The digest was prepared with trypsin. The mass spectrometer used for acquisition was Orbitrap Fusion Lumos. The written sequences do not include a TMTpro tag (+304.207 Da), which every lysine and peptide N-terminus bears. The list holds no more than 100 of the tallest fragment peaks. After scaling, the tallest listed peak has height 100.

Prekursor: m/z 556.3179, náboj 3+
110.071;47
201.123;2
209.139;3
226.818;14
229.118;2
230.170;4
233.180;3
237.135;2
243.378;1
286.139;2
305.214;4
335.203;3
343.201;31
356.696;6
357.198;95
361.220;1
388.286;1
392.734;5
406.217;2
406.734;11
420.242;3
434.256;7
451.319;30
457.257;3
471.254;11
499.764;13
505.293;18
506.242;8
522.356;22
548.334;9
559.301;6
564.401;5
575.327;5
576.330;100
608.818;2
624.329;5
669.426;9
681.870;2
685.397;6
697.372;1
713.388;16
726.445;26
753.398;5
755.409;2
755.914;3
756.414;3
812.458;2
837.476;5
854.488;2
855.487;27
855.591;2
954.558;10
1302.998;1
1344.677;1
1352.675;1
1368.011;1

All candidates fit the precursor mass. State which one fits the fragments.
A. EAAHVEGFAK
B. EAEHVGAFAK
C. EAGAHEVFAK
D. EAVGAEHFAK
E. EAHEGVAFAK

A, that is, EAAHVEGFAK. Matching the b and y ions to the spectrum gives 16 for A, 7 for B, 7 for C, 7 for D and 7 for E.

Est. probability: 99%
Ion assignments:
m/z 110.071: imm. H
m/z 201.123: VE-CO internal
m/z 209.139: HV-CO internal
m/z 229.118: VE internal
m/z 237.135: HV internal
m/z 286.139: VEG internal
m/z 305.214: tag ion
m/z 357.198: b4^2
m/z 406.734: b5^2
m/z 434.256: b1
m/z 451.319: y1
m/z 471.254: b6^2
m/z 499.764: b7^2
m/z 505.293: b2
m/z 522.356: y2
m/z 548.334: a3
m/z 576.330: b3
m/z 608.818: b9^2
m/z 669.426: y3
m/z 685.397: a4
m/z 713.388: b4
m/z 726.445: y4
m/z 812.458: b5
m/z 837.476: y5-H2O
m/z 855.487: y5
m/z 954.558: y6